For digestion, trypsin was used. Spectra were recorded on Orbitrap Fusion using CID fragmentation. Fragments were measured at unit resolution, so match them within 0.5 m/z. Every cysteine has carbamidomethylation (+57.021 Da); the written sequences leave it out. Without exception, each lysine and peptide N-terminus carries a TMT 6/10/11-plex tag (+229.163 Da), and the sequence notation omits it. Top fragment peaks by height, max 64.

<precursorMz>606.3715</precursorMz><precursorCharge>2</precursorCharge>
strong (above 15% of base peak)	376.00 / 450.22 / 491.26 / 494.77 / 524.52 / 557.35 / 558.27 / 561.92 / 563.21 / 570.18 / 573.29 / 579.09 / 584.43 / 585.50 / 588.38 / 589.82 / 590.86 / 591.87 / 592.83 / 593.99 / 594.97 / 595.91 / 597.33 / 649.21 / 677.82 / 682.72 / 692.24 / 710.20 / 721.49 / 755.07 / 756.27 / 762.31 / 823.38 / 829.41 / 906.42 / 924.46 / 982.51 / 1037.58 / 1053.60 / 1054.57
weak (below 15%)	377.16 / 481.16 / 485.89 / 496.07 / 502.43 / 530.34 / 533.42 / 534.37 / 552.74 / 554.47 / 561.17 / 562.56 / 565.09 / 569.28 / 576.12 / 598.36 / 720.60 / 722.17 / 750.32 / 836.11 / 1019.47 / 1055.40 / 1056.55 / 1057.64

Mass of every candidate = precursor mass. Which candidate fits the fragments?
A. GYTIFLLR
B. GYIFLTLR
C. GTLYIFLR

Option B. Match counts for b and y ions: 4 for A, 9 for B and 2 for C.

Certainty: almost certain
Ions assigned: b2 at 450.22, b3 at 563.21, parent-18(2+) at 597.33, y5 at 649.21, b4-18 at 692.24, b4 at 710.20, y6 at 762.31, b5 at 823.38, b6-18 at 906.42, b6 at 924.46, b7-18 at 1019.47, b7 at 1037.58